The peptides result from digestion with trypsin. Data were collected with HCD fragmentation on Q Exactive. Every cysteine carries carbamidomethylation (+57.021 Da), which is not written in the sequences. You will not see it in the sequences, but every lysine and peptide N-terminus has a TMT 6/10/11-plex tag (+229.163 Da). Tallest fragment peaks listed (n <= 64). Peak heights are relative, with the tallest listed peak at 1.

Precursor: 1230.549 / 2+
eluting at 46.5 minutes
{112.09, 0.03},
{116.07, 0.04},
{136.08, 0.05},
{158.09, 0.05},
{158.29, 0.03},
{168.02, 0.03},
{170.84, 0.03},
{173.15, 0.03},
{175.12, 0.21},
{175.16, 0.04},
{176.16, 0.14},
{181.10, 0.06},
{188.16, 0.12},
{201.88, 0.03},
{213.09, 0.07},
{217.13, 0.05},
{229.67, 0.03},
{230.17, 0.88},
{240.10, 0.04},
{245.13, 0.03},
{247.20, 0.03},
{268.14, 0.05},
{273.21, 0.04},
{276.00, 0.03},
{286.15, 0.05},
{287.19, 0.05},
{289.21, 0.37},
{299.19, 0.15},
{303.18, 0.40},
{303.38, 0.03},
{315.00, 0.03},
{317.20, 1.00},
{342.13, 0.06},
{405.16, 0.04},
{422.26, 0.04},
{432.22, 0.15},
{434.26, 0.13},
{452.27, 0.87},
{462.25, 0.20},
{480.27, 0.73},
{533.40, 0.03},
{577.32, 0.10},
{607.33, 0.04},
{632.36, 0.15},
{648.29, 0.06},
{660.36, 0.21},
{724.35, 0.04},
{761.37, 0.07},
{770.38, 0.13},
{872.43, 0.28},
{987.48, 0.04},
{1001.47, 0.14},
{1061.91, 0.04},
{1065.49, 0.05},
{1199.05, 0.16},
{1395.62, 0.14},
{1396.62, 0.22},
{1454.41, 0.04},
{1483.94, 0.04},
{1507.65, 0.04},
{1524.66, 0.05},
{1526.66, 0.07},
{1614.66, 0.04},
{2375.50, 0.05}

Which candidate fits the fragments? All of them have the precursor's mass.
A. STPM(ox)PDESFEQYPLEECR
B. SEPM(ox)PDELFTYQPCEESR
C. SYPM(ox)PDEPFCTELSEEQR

Candidate C, SYPM(ox)PDEPFCTELSEEQR. Matched b and y ions by option: 2 for A, 2 for B and 12 for C.

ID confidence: 99%
Peak assignments:
  112.09 Imm-R-NH3
  136.08 Imm-Y
  158.09 y1-NH3
  175.12 y1
  213.09 PD internal
  217.13 PF-CO internal
  230.17 tag ion
  245.13 PF internal
  286.15 y2-NH3
  289.21 a1
  303.18 y2
  317.20 b1
  342.13 PDE internal
  405.16 PFC internal
  432.22 y3
  452.27 a2
  462.25 b2-H2O
  480.27 b2
  577.32 b3
  648.29 y5
  660.36 b4-CH4SO
  724.35 b4
  761.37 y6
  872.43 b6-CH4SO
  1001.47 b7-CH4SO
  1065.49 b7
  1395.62 y11
  1396.62 y11+i
  1524.66 y12